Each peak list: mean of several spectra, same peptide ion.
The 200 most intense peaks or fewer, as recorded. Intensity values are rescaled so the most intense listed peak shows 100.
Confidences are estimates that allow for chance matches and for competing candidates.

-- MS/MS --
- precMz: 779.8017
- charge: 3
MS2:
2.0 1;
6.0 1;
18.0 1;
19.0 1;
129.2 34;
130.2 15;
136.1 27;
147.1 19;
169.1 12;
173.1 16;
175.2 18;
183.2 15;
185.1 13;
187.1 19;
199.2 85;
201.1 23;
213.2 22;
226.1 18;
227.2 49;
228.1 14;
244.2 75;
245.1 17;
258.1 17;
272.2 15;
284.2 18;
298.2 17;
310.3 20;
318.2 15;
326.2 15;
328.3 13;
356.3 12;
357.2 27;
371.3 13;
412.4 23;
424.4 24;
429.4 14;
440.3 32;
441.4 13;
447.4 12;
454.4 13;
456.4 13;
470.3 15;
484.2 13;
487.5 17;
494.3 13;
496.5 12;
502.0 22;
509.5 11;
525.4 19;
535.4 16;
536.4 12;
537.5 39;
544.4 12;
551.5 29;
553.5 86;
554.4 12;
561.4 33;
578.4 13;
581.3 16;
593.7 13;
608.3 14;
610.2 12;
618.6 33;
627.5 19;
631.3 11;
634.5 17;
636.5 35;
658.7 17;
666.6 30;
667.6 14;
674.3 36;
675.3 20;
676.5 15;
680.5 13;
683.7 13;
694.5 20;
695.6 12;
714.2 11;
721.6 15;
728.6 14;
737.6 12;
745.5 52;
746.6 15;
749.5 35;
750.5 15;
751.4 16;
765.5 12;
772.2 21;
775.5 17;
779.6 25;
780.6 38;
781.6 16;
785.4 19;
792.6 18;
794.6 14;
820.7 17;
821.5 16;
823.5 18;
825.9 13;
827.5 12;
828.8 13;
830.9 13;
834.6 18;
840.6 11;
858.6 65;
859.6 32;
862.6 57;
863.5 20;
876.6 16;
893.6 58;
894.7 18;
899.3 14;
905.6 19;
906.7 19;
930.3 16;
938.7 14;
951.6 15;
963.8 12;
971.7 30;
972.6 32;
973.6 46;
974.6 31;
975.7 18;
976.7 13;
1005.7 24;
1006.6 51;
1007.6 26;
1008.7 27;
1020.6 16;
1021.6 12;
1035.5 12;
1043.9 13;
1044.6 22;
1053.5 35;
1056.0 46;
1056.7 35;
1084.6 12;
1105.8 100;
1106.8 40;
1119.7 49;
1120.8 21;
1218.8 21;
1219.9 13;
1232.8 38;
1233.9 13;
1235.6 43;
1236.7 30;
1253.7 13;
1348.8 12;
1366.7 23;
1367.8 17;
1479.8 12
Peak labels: 147.1 (y1), 244.2 (y2), 357.2 (y3), 470.3 (y4), 666.6 (y6), 893.6 (y8), 1008.7 (y9), 1105.8 (y10), 553.5 (y10++), 1218.8 (y11), 820.7 (y16++), 1005.7 (y20++), 1056.0 (y21++), 227.2 (b2), 328.3 (b3), 906.7 (b9), 1020.6 (b11), 1119.7 (b12), 1232.8 (b13), 226.1 (y2-H2O), 310.3 (b3-H2O), 680.5 (b7-H2O), 199.2 (a2), 456.4 (a5), 667.6 (y6 M+1), 894.7 (y8 M+1), 1021.6 (b11 M+1), 1106.8 (y10 M+1), 1120.8 (b12 M+1), 1219.9 (y11 M+1), 1233.9 (b13 M+1)
Candidate sequences: {"LLTGVTIAHGGVLPN(deam)INPVLLPK": "leaning, 75%", "LLTGVTIAHGGVLPNIN(deam)PVLLPK": "doubtful, 20%"}
Too few site-determining ions to place the modification firmly.

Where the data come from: Species sampled: Zea mays. The technique used to fragment the peptides was HCD. Fragments were measured at unit resolution, so match them within 0.5 m/z.